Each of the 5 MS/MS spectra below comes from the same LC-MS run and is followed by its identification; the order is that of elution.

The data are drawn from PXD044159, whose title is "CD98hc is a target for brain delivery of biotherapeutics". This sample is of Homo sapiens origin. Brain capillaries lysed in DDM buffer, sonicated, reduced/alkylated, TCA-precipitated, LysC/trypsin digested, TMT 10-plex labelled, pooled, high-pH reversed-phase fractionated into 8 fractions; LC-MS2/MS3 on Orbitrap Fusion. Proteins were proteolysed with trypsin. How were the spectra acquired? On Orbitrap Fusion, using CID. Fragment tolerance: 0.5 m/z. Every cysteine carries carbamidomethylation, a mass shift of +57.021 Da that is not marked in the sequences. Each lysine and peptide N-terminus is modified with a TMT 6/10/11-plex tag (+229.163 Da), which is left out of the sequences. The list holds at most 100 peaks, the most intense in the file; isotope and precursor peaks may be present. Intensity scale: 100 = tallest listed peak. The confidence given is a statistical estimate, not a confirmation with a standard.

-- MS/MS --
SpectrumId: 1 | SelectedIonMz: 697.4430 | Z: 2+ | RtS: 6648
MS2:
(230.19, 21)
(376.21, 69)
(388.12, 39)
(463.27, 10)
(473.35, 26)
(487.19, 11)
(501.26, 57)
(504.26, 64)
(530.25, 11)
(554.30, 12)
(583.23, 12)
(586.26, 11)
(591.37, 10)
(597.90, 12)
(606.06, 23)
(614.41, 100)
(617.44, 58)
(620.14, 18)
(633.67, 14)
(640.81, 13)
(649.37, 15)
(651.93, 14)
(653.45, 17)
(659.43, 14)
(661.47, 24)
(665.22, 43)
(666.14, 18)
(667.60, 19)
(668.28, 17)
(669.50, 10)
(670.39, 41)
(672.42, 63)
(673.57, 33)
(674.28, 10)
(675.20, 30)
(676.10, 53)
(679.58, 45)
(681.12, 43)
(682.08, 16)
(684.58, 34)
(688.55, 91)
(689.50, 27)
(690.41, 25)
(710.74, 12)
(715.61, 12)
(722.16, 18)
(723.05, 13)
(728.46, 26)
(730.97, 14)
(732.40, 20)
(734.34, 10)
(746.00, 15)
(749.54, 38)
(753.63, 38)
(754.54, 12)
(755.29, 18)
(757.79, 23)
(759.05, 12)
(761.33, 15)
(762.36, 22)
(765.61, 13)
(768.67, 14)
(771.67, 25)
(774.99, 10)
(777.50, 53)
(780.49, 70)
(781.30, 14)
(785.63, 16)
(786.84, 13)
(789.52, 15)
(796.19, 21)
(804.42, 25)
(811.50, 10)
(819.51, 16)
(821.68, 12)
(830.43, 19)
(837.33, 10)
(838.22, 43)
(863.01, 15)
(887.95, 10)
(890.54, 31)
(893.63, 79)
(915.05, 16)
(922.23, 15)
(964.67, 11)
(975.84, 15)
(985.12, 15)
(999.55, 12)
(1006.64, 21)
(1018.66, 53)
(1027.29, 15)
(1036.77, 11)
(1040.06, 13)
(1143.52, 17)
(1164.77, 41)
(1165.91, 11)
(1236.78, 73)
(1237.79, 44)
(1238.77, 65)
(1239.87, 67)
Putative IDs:
1. GTILYLQK, 99%
Calculated monoisotopic mass: 1392.8746 Da
Peak annotations:
ion	m/z
y1	376.21
b2	388.12
a3	473.35
b3	501.26
y2	504.26
b4	614.41
y3	617.44
precursor-H2O^2	688.55
b5	777.50
y4	780.49
y4+i	781.30
b6	890.54
y5	893.63
y6	1006.64
b7	1018.66

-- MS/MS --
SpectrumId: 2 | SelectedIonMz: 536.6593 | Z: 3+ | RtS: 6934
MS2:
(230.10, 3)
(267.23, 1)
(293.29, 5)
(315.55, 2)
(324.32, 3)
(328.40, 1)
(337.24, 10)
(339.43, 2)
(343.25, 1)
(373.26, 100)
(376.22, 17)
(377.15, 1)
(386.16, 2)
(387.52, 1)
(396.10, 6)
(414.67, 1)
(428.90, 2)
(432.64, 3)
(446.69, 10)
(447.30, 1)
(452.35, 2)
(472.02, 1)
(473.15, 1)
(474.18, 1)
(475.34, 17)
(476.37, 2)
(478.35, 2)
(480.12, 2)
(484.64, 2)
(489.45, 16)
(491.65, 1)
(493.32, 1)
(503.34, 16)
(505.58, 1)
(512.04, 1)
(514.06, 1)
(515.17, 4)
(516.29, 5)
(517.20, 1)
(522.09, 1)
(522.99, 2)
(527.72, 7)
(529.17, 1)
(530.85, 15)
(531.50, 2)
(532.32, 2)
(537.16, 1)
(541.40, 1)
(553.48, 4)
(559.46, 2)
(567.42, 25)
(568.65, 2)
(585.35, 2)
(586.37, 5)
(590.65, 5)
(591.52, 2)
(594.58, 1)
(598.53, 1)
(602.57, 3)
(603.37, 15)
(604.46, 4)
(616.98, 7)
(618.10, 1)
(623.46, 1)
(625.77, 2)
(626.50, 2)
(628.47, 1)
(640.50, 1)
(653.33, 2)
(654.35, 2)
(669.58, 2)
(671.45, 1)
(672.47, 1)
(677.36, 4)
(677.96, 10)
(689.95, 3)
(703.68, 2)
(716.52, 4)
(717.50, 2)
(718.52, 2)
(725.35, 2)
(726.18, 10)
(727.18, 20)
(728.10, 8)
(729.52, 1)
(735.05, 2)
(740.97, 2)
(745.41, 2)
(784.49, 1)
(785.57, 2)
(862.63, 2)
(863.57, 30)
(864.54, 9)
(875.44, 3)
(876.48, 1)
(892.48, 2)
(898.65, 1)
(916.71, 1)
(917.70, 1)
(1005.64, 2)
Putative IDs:
1. RFPDFIQVK, 99%
Calculated monoisotopic mass: 1606.9601 Da
Peak annotations:
ion	m/z
b4^2	373.26
y1	376.22
y1+i	377.15
b5^2	446.69
y2	475.34
y2+i	476.37
b6^2	503.34
b2-NH3	516.29
b2-NH3+i	517.20
precursor-H2O^3	530.85
b7^2	567.42
y3-NH3	586.37
y3	603.37
y3+i	604.46
b8^2	616.98
y4	716.52
y4+i	717.50
b4	745.41
y5	863.57
y5+i	864.54
b5-NH3	875.44
b5-NH3+i	876.48
b5	892.48
b6	1005.64

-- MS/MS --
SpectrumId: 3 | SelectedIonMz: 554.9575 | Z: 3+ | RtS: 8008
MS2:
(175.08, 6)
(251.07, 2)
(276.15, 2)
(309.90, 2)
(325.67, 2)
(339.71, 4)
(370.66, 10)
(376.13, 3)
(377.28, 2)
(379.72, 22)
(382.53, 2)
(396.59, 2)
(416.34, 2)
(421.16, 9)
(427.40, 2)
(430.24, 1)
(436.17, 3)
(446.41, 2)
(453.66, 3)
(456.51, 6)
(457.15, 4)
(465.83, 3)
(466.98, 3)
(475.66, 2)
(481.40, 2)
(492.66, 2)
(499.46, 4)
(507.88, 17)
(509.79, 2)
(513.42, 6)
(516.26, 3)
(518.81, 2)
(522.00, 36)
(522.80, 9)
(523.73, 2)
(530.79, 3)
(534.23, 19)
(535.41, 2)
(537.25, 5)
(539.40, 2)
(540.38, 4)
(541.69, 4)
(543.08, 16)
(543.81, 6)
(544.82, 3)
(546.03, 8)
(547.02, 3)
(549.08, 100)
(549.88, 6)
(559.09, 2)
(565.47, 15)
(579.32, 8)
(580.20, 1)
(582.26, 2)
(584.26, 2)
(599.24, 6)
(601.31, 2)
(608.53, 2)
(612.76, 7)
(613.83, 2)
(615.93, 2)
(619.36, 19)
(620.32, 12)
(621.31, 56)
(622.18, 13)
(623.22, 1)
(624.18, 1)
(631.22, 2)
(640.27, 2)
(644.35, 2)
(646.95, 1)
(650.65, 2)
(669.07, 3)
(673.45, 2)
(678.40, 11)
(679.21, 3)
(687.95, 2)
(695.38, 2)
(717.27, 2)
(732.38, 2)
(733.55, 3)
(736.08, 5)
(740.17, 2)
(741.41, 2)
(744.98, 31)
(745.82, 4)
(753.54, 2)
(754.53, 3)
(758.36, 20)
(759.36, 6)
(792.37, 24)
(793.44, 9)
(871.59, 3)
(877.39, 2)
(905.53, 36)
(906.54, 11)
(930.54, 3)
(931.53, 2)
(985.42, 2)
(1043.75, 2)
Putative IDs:
1. WYVNLHSLMDR, 99%
Calculated monoisotopic mass: 1661.8551 Da
Peak annotations:
ion	m/z
y1	175.08
y6-H2O^2	370.66
y6^2	379.72
b1	416.34
y3	421.16
y4-H2O	516.26
b6^2	522.00
y4	534.23
y4+i	535.41
y9^2	543.08
precursor-H2O^3	549.08
b7^2	565.47
b2	579.32
b2+i	580.20
y5	621.31
y5+i	622.18
b3	678.40
b3+i	679.21
b10^2	744.98
y6	758.36
y6+i	759.36
b4	792.37
b4+i	793.44
y7	871.59
b5	905.53
b5+i	906.54
y8	985.42

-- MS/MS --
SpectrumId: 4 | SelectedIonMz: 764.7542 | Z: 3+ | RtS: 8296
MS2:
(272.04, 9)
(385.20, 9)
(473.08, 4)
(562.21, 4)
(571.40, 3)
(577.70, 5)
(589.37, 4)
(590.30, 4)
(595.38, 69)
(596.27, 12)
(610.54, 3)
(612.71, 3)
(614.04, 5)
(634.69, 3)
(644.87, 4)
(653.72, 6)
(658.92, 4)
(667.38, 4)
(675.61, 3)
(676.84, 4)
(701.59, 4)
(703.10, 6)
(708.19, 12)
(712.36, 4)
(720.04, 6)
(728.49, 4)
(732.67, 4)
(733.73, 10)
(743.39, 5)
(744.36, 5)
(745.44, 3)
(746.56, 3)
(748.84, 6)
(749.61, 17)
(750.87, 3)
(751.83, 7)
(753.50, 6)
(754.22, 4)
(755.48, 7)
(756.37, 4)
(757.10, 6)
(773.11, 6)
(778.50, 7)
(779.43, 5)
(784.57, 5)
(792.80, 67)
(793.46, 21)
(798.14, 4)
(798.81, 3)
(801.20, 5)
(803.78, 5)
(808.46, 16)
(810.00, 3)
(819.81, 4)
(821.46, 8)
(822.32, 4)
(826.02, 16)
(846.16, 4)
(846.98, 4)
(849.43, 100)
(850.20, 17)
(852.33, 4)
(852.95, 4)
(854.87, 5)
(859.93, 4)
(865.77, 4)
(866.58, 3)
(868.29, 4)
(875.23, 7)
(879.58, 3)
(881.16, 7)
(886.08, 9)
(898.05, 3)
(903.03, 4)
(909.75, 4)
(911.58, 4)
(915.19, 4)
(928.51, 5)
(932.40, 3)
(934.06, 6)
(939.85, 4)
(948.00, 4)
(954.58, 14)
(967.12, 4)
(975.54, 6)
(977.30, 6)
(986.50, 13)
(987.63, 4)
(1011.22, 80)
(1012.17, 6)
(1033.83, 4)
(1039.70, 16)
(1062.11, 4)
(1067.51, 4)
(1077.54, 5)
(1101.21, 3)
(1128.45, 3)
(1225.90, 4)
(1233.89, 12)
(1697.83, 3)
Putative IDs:
1. QVLQCQPAACQALPLLPR, 90%
Calculated monoisotopic mass: 2291.2445 Da
Peak annotations:
ion	m/z
y2	272.04
y3	385.20
y5	595.38
y5+i	596.27
b12^2	792.80
b13^2	849.43
b14^2	898.05
b15^2	954.58
b6	986.50
b6+i	987.63
b16^2	1011.22
y9	1067.51
b13	1697.83

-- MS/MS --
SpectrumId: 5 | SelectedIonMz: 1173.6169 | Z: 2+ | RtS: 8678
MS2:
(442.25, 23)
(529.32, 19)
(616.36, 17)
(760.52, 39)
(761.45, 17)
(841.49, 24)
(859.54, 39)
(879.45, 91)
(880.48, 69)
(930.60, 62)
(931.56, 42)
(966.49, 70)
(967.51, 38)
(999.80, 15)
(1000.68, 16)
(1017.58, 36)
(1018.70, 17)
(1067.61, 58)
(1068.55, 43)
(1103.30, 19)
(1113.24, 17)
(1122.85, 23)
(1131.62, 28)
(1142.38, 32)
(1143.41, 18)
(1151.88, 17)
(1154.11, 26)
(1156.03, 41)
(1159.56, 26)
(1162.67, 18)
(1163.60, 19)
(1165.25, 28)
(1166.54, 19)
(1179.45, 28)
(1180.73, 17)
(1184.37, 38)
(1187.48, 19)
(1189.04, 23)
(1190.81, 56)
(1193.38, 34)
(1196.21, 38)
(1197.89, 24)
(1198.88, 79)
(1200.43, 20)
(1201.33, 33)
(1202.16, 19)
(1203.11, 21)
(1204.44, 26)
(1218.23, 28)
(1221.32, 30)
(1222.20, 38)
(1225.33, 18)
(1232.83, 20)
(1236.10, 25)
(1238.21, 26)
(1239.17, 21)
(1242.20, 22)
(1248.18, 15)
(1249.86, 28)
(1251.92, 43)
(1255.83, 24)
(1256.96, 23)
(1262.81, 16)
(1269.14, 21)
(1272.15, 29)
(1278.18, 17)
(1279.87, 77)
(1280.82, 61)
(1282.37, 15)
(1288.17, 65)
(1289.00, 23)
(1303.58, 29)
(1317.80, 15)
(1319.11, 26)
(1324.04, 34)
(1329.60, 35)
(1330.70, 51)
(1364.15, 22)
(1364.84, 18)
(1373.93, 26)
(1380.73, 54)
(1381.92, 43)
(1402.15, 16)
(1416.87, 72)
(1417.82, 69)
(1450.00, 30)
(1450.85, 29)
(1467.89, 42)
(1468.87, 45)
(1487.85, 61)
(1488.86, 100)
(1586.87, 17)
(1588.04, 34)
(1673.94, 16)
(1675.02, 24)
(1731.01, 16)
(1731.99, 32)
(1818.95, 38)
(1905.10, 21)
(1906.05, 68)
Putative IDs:
1. VISSGSVASYVTSPQGFQFR, 99%
Calculated monoisotopic mass: 2345.2219 Da
Peak annotations:
ion	m/z
b2	442.25
b3	529.32
b4	616.36
b6	760.52
b6+i	761.45
b7-H2O	841.49
b7	859.54
y7	879.45
b8	930.60
b8+i	931.56
y8	966.49
y8+i	967.51
b9	1017.58
b9+i	1018.70
y9	1067.61
y9+i	1068.55
b10-H2O	1162.67
y10	1166.54
b10	1180.73
b11	1279.87
b11+i	1280.82
y11	1329.60
b12	1380.73
b12+i	1381.92
y12	1416.87
y12+i	1417.82
b13-H2O	1450.00
b13-H2O+i	1450.85
b13	1467.89
b13+i	1468.87
y13	1487.85
y14	1586.87
y15	1673.94
b15-H2O	1675.02
y16	1731.01
b16-H2O	1731.99
y18	1905.10